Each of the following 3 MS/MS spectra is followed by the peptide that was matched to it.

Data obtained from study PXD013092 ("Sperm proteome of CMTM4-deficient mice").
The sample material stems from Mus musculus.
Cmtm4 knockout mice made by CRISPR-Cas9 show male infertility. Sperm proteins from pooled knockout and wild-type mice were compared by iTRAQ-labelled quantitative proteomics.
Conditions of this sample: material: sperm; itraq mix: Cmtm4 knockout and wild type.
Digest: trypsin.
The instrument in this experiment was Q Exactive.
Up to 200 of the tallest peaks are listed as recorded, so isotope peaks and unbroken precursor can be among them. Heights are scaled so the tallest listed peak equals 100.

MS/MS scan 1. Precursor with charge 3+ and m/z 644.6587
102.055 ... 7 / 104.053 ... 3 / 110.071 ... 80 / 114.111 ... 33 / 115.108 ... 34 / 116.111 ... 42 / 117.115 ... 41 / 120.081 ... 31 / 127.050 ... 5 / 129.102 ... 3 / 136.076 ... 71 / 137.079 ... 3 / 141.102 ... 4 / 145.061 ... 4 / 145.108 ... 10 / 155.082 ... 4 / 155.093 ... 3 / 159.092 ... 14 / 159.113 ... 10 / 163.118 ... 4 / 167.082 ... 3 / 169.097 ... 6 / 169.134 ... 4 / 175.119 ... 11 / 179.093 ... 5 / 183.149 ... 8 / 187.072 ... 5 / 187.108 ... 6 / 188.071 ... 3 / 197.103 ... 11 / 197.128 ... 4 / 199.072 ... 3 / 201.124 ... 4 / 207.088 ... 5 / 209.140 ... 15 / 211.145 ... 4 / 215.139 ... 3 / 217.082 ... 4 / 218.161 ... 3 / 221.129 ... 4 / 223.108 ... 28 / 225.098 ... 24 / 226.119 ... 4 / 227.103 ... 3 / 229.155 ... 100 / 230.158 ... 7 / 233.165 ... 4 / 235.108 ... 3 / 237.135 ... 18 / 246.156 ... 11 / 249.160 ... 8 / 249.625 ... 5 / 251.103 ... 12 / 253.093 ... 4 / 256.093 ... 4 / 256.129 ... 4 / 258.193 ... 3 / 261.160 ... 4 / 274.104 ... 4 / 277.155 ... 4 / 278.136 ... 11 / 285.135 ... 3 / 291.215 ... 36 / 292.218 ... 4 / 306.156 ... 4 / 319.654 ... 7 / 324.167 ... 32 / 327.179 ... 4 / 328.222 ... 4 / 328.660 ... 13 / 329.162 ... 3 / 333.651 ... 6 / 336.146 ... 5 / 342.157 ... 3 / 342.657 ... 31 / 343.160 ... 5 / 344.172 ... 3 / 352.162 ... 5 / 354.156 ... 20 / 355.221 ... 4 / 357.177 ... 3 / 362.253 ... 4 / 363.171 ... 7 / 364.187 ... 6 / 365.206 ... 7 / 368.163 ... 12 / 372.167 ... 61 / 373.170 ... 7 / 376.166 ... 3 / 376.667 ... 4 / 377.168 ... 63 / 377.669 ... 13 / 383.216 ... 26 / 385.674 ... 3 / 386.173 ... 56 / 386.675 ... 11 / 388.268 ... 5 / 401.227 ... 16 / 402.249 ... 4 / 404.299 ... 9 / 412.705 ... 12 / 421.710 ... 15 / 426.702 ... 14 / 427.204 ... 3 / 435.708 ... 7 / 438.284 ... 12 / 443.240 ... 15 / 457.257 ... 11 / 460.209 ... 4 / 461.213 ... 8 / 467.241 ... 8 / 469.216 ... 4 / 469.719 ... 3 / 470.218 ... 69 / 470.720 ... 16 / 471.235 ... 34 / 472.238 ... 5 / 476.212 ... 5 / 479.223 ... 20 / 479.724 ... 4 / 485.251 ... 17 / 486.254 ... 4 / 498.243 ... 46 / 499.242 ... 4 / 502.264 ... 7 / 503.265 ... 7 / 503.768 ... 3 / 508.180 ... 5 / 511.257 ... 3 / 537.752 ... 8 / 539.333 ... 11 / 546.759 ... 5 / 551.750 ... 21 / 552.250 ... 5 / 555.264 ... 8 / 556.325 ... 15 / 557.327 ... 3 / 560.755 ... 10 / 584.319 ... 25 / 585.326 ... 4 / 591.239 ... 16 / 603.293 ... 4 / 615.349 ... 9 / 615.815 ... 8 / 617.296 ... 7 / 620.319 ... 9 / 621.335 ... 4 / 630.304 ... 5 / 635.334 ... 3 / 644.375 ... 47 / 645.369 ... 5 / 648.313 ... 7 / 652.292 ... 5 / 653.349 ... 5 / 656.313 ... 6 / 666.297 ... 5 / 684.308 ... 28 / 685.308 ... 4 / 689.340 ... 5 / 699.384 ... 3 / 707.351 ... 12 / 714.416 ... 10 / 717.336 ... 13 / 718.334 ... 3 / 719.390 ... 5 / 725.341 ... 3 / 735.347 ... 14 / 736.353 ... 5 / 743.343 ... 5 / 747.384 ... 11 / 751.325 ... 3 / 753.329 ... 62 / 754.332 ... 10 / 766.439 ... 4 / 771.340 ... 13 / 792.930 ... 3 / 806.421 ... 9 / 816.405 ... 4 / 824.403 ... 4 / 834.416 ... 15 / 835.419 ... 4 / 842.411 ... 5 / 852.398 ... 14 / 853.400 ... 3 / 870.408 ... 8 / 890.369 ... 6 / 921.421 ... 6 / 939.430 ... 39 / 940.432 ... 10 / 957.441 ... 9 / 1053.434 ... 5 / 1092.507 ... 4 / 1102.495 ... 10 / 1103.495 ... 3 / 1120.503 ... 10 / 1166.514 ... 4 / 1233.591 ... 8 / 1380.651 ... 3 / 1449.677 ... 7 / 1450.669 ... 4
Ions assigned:
y2 +PL: 229.155
y3 +V: 328.222
y6 +FSH: 699.384
b1 +[iTRAQ4plex]-T: 246.156
b2 +H: 383.216
b3 +N[Deamidated]: 498.243
b3(2+): 249.625
b4 +G: 555.264
b4(2+): 278.136
b5 +E: 684.308
b5(2+): 342.657
b6 +S: 771.340
b6(2+): 386.173
b7 +V: 870.408
b7(2+): 435.708
b8 +S: 957.441
b8(2+): 479.223
b9 +Y: 1120.503
b9(2+): 560.755
b10 +L: 1233.591
b10(2+): 617.296
b11 +F: 1380.651
y2-H2O: 211.145
b2-H2O: 365.206
b5-H2O: 666.297
b5-H2O(2+): 333.651
b6-H2O: 753.329
b6-H2O(2+): 377.168
b7-H2O(2+): 426.702
b8-H2O: 939.430
b8-H2O(2+): 470.218
b9-H2O: 1102.495
b9-H2O(2+): 551.750
b12-H2O: 1449.677
b12-H2O(2+): 725.341
a1: 218.161
a2: 355.221
a5: 656.313
a6: 743.343
a7: 842.411
a9: 1092.507
internal-SV-CO: 159.113
internal-SV-H2O: 169.097
internal-VP-CO: 169.134
internal-GE: 187.072
internal-SV: 187.108
internal-SH-CO: 197.103
internal-VP: 197.128
internal-ES-H2O: 199.072
internal-SH-H2O: 207.088
internal-HV-CO: 209.140
internal-ES: 217.082
internal-SY-CO: 223.108
internal-SH: 225.098
internal-LF-CO: 233.165
internal-FS: 235.108
internal-HV: 237.135
internal-YL-CO: 249.160
internal-SY: 251.103
internal-HN[Deamidated]: 253.093
internal-GES-H2O: 256.093
internal-LF: 261.160
internal-GES: 274.104
internal-YL: 277.155
internal-SHV-H2O: 306.156
internal-SHV: 324.167
internal-FSH-H2O: 354.156
internal-SYL: 364.187
internal-FSH: 372.167
internal-GESV: 373.170
internal-FSHV: 471.235
internal-LFSH: 485.251
internal-SYLF: 511.257
immonium E: 102.055
immonium H: 110.071
immonium F: 120.081
immonium Y: 136.076
whole tag: 145.108
tag reporter: 114.111
tag reporter: 115.108
tag reporter: 116.111
tag reporter: 117.115
immonium Y+i: 137.079
y2+i: 230.158
b5(2+)+i: 343.160
b6-H2O(2+)+i: 377.669
b6(2+)+i: 386.675
b7-H2O(2+)+i: 427.204
b8-H2O(2+)+i: 470.720
internal-FSHV+i: 472.238
b8(2+)+i: 479.724
internal-LFSH+i: 486.254
b3+i: 499.242
b9-H2O(2+)+i: 552.250
b5+i: 685.308
b6-H2O+i: 754.332
b8-H2O+i: 940.432
b9-H2O+i: 1103.495
b12-H2O+i: 1450.669
Interpretation: [iTRAQ4plex]-THN[Deamidated]GESVSYLFSHVPL (confidence 99%)
Stretches of unproven order: S12-H13, P15-L16

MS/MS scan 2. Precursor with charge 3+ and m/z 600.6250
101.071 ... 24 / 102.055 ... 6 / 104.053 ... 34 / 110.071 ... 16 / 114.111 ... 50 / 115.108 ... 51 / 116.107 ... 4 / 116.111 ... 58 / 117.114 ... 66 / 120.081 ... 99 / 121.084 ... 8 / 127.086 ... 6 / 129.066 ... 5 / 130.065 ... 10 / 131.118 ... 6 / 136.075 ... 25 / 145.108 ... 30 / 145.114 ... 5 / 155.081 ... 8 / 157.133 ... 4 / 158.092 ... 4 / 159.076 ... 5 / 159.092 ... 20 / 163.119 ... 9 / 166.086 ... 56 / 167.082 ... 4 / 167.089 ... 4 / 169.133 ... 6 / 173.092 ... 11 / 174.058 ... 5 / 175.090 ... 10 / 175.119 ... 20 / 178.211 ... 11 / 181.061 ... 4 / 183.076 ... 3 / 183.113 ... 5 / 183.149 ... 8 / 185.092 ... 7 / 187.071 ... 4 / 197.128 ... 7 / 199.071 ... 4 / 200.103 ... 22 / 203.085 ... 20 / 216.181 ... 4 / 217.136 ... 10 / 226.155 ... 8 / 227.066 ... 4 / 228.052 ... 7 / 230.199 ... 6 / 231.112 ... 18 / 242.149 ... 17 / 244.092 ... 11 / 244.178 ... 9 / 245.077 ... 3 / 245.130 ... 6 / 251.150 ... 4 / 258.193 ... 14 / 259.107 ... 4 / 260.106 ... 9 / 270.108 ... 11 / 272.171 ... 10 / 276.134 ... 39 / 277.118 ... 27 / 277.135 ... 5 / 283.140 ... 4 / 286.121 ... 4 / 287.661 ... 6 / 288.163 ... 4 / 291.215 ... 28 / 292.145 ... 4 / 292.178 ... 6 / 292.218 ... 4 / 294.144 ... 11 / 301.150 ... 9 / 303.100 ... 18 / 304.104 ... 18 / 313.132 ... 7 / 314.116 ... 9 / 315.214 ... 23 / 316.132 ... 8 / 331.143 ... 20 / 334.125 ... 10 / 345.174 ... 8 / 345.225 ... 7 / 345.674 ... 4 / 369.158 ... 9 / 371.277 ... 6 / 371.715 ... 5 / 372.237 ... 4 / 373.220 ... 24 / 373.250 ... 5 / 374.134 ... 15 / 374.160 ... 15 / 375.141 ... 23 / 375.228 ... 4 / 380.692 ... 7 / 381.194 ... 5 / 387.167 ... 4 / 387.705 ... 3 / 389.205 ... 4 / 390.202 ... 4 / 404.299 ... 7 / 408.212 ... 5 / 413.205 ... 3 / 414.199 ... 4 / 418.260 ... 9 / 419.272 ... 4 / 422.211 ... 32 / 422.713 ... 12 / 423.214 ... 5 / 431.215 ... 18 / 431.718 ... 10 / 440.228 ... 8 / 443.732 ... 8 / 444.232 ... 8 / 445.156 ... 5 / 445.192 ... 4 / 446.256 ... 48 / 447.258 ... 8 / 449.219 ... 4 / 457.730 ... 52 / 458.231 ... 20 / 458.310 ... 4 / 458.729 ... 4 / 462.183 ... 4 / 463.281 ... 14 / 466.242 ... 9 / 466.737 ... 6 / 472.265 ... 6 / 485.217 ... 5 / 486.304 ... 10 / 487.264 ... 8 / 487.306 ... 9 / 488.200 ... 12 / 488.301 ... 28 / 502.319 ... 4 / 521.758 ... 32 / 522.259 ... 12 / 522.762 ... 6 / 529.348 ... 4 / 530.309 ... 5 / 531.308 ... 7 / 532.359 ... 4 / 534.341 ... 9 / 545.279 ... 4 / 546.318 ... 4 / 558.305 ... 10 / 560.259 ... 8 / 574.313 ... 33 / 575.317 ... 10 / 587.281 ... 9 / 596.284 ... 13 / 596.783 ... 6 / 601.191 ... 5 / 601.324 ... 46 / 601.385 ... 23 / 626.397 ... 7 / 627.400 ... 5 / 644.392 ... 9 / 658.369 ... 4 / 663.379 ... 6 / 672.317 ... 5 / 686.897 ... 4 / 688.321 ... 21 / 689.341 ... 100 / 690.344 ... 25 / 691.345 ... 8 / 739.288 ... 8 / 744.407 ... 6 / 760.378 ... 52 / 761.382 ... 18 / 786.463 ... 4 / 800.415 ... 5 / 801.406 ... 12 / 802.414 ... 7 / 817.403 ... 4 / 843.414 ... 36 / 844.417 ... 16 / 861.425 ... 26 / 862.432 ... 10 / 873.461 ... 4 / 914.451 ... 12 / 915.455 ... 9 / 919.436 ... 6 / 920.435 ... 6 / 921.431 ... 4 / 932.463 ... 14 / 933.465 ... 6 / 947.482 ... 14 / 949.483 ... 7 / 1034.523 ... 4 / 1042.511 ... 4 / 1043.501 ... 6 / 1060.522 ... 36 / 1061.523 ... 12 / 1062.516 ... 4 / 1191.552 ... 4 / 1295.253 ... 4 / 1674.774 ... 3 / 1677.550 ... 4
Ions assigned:
y1 +F: 166.086
y2 +Q: 294.144
b1 +[iTRAQ4plex]-V: 244.178
b2 +A: 315.214
b3 +M: 446.256
b4 +Q: 574.313
b5 +D: 689.341
b6 +A: 760.378
b7 +T: 861.425
b8 +A: 932.463
b9 +Q: 1060.522
b10 +M: 1191.552
y2-H2O: 276.134
y2-NH3: 277.118
y3-NH3: 390.202
b5-NH3: 672.317
b7-H2O: 843.414
b8-H2O: 914.451
b9-H2O: 1042.511
b9-NH3: 1043.501
a1: 216.181
a3: 418.260
a4: 546.318
internal-TAQ-H2O: 283.140
internal-TAQ: 301.150
internal-AMQ: 331.143
internal-MAM: 334.125
internal-QMAM: 462.183
immonium Q: 101.071
immonium M: 104.053
immonium F: 120.081
whole tag: 145.108
tag reporter: 114.111
tag reporter: 115.108
tag reporter: 116.107
tag reporter: 116.111
tag reporter: 117.114
immonium F+i: 121.084
y1+i: 167.089
y2-H2O+i: 277.135
b3+i: 447.258
b4+i: 575.317
b5+i: 690.344
b5+2i: 691.345
b6+i: 761.382
b7-H2O+i: 844.417
b7+i: 862.432
b8-H2O+i: 915.455
b8+i: 933.465
b9+i: 1061.523
Interpretation: [iTRAQ4plex]-VAMQDATAQMAMLQF (confidence 99%)
Species: Mus musculus
Stretches of unproven order: A11-L13

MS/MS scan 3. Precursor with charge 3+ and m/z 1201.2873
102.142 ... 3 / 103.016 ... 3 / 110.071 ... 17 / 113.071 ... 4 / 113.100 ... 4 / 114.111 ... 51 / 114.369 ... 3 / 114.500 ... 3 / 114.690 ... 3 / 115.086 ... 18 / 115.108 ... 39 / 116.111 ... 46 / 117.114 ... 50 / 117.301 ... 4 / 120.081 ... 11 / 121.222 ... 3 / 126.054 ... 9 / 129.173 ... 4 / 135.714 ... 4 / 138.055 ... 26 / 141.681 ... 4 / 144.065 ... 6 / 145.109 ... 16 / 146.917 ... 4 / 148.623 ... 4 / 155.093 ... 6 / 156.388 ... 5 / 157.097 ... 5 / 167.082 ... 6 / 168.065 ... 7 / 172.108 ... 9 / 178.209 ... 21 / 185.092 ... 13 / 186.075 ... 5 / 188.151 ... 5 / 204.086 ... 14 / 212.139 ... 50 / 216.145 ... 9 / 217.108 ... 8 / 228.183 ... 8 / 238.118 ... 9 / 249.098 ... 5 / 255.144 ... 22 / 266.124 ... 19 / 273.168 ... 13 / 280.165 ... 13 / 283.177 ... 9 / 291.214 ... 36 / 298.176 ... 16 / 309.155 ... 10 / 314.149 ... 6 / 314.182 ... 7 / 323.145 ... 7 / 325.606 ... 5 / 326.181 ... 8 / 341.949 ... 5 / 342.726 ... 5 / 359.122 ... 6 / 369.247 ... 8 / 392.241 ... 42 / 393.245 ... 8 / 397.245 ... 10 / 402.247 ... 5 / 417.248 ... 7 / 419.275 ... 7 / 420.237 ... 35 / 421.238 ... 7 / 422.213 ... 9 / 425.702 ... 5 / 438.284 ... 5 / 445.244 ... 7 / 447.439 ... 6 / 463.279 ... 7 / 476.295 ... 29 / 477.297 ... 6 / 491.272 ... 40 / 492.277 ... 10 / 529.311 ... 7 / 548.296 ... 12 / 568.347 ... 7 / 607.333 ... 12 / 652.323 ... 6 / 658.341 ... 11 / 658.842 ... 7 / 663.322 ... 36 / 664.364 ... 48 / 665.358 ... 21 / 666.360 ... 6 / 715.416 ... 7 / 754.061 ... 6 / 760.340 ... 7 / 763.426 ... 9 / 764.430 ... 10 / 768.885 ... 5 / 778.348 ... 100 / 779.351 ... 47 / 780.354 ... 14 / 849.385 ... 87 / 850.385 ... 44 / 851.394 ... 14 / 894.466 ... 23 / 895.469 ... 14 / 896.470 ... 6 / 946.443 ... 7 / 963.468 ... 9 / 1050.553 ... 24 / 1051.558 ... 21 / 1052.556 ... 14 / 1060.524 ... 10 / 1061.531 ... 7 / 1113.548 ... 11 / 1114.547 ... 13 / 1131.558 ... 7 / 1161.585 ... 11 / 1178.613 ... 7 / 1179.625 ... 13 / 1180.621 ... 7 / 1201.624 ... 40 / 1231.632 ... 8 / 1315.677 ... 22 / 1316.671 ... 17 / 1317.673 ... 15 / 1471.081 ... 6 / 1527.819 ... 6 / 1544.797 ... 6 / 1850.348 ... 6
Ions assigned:
y1 +K[iTRAQ4plex]: 291.214
y2 +Q: 419.275
y3 +G: 476.295
y4 +M: 607.333
y5 +G: 664.364
y6 +V: 763.426
y7 +M: 894.466
y9 +GV: 1050.553
y10 +Q: 1178.613
y11 +H: 1315.677
y11(2+): 658.341
b1 +[iTRAQ4plex]-A: 216.145
b2 +G: 273.168
b3 +F: 420.237
y2-NH3: 402.247
y10-NH3: 1161.585
a1: 188.151
a3: 392.241
internal-HQG: 323.145
internal-GDDA: 359.122
internal-HQGV: 422.213
immonium H: 110.071
immonium F: 120.081
whole tag: 145.109
tag reporter: 114.111
tag reporter: 115.108
tag reporter: 116.111
tag reporter: 117.114
a3+i: 393.245
b3+i: 421.238
y3+i: 477.297
y11(2+)+i: 658.842
y6+i: 764.430
y7+i: 895.469
y7+2i: 896.470
y9+i: 1051.558
y9+2i: 1052.556
y10+i: 1179.625
y10+2i: 1180.621
y11+i: 1316.671
y11+2i: 1317.673
Interpretation: [iTRAQ4plex]-AGFGGDDAPRAVFPSMVGRPRHQGVMVGMGQK[iTRAQ4plex] isolated at M+1 (confidence 90%)
Species: Mus musculus
Stretches of unproven order: G4-R21, G24-V25